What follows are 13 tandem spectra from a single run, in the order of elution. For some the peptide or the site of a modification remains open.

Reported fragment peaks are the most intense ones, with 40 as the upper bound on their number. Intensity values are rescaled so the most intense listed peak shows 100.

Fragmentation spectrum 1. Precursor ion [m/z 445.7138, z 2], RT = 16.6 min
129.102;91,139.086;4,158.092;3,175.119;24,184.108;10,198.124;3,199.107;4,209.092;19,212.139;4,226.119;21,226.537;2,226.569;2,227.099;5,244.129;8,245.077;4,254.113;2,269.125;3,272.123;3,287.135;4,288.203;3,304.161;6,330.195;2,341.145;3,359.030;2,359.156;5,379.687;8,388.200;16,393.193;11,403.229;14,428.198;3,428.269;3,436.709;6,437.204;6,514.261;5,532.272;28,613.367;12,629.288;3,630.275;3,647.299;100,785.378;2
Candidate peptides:
1) DKDEVER - 99%
Molecular formula: C35H59N11O16
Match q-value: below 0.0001
Annotated peaks: y1-NH3 at 158.092, y1 at 175.119, b2-H2O at 226.119, b2-NH3 at 227.099, b2 at 244.129, int(DE) at 245.077, y2-NH3 at 287.135, y2 at 304.161, b3-H2O at 341.145, b3 at 359.156, y6-NH3 2+ at 379.687, y6 2+ at 388.200, y3 at 403.229, precursor-H2O 2+ at 436.709, precursor-NH3 2+ at 437.204, y4-H2O at 514.261, y4 at 532.272, y5-H2O at 629.288, y5-NH3 at 630.275, y5 at 647.299

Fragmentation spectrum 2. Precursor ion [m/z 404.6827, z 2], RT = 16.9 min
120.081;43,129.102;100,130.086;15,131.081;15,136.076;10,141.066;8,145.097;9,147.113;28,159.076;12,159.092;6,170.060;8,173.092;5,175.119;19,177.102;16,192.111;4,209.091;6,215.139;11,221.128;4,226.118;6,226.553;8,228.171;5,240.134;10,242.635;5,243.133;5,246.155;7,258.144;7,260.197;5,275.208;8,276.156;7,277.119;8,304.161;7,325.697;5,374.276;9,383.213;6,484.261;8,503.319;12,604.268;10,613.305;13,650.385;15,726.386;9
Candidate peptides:
1) GFANDER - 40%
Annotated peaks: imm F at 120.081, y1 at 175.119, a2 at 177.102, y2 at 304.161, y5 at 604.268

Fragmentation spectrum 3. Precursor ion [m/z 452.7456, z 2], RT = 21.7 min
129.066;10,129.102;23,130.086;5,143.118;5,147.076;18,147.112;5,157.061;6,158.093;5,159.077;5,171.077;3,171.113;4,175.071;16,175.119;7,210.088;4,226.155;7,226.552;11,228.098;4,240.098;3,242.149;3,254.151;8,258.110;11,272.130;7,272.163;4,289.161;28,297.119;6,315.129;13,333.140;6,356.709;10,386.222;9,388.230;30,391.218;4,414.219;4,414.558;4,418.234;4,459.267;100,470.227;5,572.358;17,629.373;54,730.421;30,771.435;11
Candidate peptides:
1) SSTGIAVGGR - 99%
Molecular formula: C36H65N13O14
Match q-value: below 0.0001
Annotated peaks: int(GI-CO) at 143.118, a2 at 147.076, b2-H2O at 157.061, y1-NH3 at 158.093, int(TG) at 159.077, int(GI) at 171.113, b2 at 175.071, y1 at 175.119, int(GIA) at 242.149, int(TGI-H2O) at 254.151, b3-H2O at 258.110, int(TGI) at 272.163, y3 at 289.161, b4-H2O at 315.129, b4 at 333.140, y8-H2O 2+ at 356.709, y4 at 388.230, y5 at 459.267, y7 at 629.373, y8 at 730.421

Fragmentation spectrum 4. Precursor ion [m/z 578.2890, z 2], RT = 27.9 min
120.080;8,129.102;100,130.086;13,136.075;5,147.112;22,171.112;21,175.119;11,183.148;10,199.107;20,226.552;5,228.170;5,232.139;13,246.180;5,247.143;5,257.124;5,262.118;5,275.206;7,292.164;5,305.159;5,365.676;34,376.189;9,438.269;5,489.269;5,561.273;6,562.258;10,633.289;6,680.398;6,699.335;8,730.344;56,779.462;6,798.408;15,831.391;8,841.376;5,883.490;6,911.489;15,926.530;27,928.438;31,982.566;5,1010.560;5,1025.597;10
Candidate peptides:
1) GGIPTPANTDGR - 99%
Molecular formula: C47H78N16O18
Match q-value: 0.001
Annotated peaks: y1 at 175.119, y2 at 232.139, y7 2+ at 365.676, y5 at 562.258, y6 at 633.289, y7 at 730.344, y8 at 831.391, y9 at 928.438

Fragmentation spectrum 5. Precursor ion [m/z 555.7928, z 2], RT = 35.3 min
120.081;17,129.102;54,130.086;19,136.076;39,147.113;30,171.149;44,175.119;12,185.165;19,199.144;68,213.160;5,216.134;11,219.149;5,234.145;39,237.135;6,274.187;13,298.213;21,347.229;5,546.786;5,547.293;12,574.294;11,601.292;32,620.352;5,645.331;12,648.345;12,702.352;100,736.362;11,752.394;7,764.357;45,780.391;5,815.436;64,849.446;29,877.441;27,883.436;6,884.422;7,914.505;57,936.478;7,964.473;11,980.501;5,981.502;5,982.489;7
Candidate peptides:
1) RDISEYLSK - 99%
Molecular formula: C48H79N13O17
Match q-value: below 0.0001
Annotated peaks: y1-H2O at 129.102, y1-NH3 at 130.086, imm Y at 136.076, y1 at 147.113, y2-H2O at 216.134, y2 at 234.145, y3 at 347.229, precursor-H2O 2+ at 546.786, b5 at 601.292, a6 at 736.362, b6 at 764.357, a7 at 849.446, b7 at 877.441, a8 at 936.478, b8 at 964.473

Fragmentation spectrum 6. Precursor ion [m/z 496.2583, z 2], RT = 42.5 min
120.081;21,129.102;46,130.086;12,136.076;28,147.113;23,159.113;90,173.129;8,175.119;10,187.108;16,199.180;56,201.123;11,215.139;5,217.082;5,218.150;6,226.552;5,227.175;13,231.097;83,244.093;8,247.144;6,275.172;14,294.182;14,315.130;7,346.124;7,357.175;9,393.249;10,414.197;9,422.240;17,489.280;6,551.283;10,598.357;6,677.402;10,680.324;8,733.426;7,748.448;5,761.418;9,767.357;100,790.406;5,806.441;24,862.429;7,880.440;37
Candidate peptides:
1) KLNELYPD - 25%
Annotated peaks: imm Y at 136.076, y2 at 231.097, b5 at 598.357, a6 at 733.426, b6 at 761.418

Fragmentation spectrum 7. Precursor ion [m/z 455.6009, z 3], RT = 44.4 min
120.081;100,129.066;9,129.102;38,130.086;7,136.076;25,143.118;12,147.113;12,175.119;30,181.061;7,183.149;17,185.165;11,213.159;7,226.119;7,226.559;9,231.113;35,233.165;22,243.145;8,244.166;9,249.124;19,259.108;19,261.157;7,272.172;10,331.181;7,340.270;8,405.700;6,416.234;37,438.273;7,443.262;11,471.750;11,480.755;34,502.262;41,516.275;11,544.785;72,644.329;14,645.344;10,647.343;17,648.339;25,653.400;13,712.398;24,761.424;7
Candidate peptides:
1) AKVSGPIPLPTER - 75%
Annotated peaks: y1 at 175.119, b5 at 443.262, y4 at 502.262, b7 at 653.400, y6 at 712.398

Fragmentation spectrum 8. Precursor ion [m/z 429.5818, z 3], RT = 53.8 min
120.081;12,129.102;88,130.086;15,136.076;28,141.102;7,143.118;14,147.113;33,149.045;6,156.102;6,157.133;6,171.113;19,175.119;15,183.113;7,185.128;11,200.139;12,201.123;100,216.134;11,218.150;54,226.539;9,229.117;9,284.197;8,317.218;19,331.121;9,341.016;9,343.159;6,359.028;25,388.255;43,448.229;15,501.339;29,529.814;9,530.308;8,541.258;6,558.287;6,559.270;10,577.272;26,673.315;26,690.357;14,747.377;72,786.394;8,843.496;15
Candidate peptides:
1) DLSKDNILAVAK - 99%
Molecular formula: C56H99N15O19
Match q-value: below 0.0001
Annotated peaks: y1-H2O at 129.102, y1-NH3 at 130.086, int(AV-CO) at 143.118, y1 at 147.113, int(LA-CO) at 157.133, int(AV) at 171.113, int(LA) at 185.128, y2-H2O at 200.139, a2 at 201.123, int(SK) at 216.134, y2 at 218.150, b2 at 229.117, int(LAV) at 284.197, y3 at 317.218, int(DNI) at 343.159, y4 at 388.255, y5 at 501.339, y10 2+ at 529.814, b5-H2O at 541.258, b5 at 559.270, b6 at 673.315, b7 at 786.394, y8 at 843.496

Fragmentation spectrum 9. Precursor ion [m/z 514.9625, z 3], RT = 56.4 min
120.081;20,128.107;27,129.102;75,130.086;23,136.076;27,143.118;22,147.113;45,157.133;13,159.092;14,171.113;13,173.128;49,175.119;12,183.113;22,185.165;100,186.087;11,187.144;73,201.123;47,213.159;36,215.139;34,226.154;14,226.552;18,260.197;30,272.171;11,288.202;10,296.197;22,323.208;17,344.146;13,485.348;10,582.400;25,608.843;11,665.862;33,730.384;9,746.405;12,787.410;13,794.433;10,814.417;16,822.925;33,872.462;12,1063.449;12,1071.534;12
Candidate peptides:
1) VIVEDLKNN[+0.9840]GSLIK - 65%
2) VIVEDLKN[+0.9840]NGSLIK - 15%
Localization is not certain.
Annotated peaks (top candidate): y1-H2O at 129.102, y1-NH3 at 130.086, y1 at 147.113, a2 at 185.165, y3 2+ at 187.144, b2 at 213.159, y2 at 260.197, int(VED) at 344.146, y12 2+ at 665.862, y7 at 746.405

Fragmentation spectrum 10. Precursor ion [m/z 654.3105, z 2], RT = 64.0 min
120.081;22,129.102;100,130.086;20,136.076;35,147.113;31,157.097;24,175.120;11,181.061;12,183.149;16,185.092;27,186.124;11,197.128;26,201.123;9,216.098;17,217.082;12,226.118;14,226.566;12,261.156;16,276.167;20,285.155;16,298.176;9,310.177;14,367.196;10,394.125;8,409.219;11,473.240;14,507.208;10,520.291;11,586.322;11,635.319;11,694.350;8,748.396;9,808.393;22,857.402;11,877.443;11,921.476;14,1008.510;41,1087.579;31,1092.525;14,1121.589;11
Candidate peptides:
1) SQDDYLLYYK - 99%
Molecular formula: C61H86N12O20
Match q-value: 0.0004
Annotated peaks: y1-H2O at 129.102, y1-NH3 at 130.086, imm Y at 136.076, y1 at 147.113, b2 at 216.098, y2 at 310.177, int(DDY) at 394.125, y3 at 473.240, int(DDYL) at 507.208, y4 at 586.322, y8 at 1092.525

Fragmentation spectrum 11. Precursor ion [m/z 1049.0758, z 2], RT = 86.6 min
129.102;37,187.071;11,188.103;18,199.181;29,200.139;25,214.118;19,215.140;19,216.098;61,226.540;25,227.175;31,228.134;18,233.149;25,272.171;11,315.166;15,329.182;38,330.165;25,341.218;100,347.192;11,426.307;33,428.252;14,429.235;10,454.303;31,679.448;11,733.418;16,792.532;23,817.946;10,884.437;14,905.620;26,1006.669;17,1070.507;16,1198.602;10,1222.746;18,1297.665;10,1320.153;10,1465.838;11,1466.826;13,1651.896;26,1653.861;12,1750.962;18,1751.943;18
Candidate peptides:
1) LLNIKPILTTDNEGEVNTL - 99%
Molecular formula: C92H157N23O32
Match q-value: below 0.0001
Annotated peaks: int(EG) at 187.071, int(NT-CO) at 188.103, a2 at 199.181, int(LN-CO) at 200.139, int(VN) at 214.118, y2-H2O at 215.140, int(NT) at 216.098, b2 at 227.175, int(LN) at 228.134, y2 at 233.149, int(VNT) at 315.166, y3-H2O at 329.182, y3-NH3 at 330.165, b3 at 341.218, y3 at 347.192, a4 at 426.307, y4-H2O at 428.252, y4-NH3 at 429.235, b4 at 454.303, b6 at 679.448, b13 2+ at 733.418, b7 at 792.532, b15-NH3 2+ at 817.946, b8 at 905.620, b9 at 1006.669, b11 at 1222.746, b13 at 1465.838, b15 at 1651.896, b16 at 1750.962

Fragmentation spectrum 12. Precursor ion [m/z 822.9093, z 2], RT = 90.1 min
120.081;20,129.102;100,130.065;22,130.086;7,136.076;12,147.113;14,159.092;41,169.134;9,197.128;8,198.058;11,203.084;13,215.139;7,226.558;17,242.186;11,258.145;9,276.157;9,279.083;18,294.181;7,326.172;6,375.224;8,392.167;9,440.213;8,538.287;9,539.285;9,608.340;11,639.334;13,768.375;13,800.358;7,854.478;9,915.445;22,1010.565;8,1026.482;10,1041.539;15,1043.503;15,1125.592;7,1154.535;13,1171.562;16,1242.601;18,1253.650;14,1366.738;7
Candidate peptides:
1) MM[+15.9949]LGADGVFVGSGIFK - 65%
2) M[+15.9949]MLGADGVFVGSGIFK - 35%
Localization is not certain.
Annotated peaks (top candidate): imm F at 120.081, y1-H2O at 129.102, y1-NH3 at 130.086, y1 at 147.113, int(SGI) at 258.145, b2 at 279.083, y2 at 294.181, b3 at 392.167, y6 at 608.340, y8 at 854.478, y10 at 1010.565, y11 at 1125.592, y13 at 1253.650, y14 at 1366.738

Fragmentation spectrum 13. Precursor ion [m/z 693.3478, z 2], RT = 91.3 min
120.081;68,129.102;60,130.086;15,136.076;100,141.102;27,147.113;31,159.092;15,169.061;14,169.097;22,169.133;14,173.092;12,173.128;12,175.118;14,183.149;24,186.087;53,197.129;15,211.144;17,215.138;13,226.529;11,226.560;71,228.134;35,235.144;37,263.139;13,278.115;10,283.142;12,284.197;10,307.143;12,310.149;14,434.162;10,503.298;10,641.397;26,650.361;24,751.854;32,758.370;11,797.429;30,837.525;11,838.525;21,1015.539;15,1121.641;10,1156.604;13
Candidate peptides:
1) GQISELFGMIHPG - 60%
Annotated peaks: imm F at 120.081, b2-NH3 at 169.061, y2 at 173.092, b2 at 186.087, y3 at 310.149, y7 at 758.370

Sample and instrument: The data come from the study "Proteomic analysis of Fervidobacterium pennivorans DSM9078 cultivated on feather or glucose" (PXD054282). The sample under study is from Fervidobacterium pennivorans DSM 9078. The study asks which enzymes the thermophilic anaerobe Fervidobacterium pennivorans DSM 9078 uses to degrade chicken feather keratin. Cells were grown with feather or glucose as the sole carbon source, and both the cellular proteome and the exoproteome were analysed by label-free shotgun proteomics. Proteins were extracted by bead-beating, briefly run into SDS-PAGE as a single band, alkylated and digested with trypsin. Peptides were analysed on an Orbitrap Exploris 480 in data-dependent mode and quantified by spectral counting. Sample conditions: strain: DSM 9078; genome: CP003260. Cleaved with trypsin. Which instrument? Orbitrap Exploris 480.